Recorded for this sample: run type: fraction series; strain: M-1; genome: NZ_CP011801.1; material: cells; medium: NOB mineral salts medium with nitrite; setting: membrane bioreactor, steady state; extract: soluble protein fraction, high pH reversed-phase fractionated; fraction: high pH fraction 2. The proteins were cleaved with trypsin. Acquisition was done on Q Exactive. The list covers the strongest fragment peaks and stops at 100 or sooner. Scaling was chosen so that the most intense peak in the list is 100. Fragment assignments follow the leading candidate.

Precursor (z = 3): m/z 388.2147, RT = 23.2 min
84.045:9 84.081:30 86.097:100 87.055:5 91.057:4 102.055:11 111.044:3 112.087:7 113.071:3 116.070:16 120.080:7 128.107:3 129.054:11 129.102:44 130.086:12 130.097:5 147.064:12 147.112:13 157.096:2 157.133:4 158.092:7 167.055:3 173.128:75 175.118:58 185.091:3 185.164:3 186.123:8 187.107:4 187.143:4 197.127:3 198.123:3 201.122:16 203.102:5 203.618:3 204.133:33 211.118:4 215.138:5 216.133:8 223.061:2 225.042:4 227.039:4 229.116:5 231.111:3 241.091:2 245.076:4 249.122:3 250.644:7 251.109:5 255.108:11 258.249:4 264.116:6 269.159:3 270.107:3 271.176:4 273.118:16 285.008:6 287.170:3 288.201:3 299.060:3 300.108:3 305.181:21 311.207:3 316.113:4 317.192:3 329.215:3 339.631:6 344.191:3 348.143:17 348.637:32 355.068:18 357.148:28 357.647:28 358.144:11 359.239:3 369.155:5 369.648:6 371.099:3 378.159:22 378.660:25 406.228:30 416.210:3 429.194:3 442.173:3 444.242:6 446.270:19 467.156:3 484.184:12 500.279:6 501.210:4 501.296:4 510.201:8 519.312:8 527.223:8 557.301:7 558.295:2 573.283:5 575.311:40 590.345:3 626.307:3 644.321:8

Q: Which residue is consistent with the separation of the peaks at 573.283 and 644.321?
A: For a gap of 71.038, the match is alanine (A), with residue mass 71.037.

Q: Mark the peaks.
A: {"imm(L/I)": 86.097, "y1-H2O": 129.102, "y2": 204.133, "y4": 406.228, "imm(K-NH3)": 84.081, "y3": 305.181, "y1": 147.112, "y1-NH3": 130.086, "imm(E)": 102.055, "imm(E-H2O)": 84.045, "y5": 519.312, "y2-H2O": 186.123, "b6": 644.321, "b2": 216.133, "b4": 444.242, "b5": 573.283, "y2-NH3": 187.107, "int. DEA": 316.113, "y5-H2O": 501.296, "y6": 590.345, "b3-H2O": 311.207, "b3": 329.215, "y4²⁺": 203.618, "b6-H2O": 626.307, "y3-H2O": 287.170, "int. IDEA": 429.194, "b2-H2O": 198.123}

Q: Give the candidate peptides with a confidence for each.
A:
1) SKIDEALTTGK - 99%

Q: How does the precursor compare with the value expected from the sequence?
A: The expected m/z is 388.2153, making the error -1.6 ppm.

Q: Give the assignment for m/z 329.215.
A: Ion: b3. m/z: 329.215. Corresponds to the first 3 residues (SKI), charge 1+.

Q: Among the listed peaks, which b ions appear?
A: b2, b3, b4, b5 and b6.

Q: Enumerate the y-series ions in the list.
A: y1, y2, y3, y4, y5 and y6.